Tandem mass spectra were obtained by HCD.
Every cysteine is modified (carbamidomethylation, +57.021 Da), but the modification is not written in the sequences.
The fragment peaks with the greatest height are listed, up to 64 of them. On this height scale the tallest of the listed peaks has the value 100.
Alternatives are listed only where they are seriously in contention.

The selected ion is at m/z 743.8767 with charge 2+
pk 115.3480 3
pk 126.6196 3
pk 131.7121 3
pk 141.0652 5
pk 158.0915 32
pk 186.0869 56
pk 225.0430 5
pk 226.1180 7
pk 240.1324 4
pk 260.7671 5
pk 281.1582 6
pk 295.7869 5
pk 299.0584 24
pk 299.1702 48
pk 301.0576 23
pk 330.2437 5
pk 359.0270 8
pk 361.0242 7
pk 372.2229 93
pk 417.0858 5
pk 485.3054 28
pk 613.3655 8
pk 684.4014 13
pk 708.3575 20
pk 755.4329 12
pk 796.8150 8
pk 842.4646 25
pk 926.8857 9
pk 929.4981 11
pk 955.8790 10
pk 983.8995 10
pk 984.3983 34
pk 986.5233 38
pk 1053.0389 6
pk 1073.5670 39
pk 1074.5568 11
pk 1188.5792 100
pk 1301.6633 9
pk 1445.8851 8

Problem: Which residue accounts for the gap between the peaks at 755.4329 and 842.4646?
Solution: Observed difference: 87.0317. Matching residue: serine (S). Residue mass: 87.0320.

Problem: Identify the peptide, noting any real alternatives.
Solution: NAIDSGSSAAQLPQK (high, 99%)

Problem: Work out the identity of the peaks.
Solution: 372.2229 is y3, 485.3054 is y4, 613.3655 is y5, 684.4014 is y6, 755.4329 is y7, 842.4646 is y8, 929.4981 is y9, 986.5233 is y10, 1188.5792 is y12, 1301.6633 is y13, 186.0869 is b2, 299.1702 is b3, 281.1582 is b3-H2O, 158.0915 is a2, 226.1180 is internal PQ

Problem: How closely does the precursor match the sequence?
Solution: Against the calculated m/z of 743.8784, the error is -2.3 ppm.

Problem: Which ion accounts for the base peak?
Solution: The m/z 1188.5792 peak is y12, meaning the last 12 residues (DSGSSAAQLPQK), charge 1+.

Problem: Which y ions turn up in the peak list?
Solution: y3, y4, y5, y6, y7, y8, y9, y10, y12 and y13.